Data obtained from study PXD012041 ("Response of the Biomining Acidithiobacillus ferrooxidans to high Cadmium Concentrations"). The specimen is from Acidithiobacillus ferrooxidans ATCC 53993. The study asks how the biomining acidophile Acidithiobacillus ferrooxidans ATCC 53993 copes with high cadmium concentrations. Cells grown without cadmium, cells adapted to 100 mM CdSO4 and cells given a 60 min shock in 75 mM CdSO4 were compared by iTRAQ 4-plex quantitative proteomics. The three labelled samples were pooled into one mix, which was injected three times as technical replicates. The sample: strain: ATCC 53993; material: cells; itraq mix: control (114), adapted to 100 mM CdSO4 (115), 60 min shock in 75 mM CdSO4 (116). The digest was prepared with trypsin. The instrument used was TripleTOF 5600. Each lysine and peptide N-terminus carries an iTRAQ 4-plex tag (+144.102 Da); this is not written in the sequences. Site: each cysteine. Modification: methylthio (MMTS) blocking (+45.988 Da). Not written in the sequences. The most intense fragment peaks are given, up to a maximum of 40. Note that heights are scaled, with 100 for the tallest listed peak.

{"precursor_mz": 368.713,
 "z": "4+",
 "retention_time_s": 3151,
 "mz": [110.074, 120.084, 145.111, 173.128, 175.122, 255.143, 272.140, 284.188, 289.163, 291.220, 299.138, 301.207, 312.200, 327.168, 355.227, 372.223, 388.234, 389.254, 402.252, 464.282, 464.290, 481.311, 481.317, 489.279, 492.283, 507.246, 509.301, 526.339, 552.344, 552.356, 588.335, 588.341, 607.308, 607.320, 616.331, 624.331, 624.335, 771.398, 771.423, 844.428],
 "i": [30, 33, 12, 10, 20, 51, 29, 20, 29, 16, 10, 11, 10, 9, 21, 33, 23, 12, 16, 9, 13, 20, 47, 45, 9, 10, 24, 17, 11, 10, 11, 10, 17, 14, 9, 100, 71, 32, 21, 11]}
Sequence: RAHDFLVTVNR - 99%
PTMs: only the fixed ones | Molecular formula: C62[13C]3H106N21[15N]O17 | Intensity explained: 45% | Bonds covered: 9 of 10 | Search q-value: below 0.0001 | Neutral mass: 1470.823 Da | Order taken from the database: A2-H3
Marked peaks:
175.122,y1
289.163,y2
388.234,y3
489.279,y4
588.341,y5
301.207,b1
509.301,b3
624.335,b4
771.398,b5
492.283,b7++
272.140,y2-NH3
355.227,b2-NH3
607.308,b4-NH3
481.311,a3
110.074,Imm-H
145.111,cleaved tag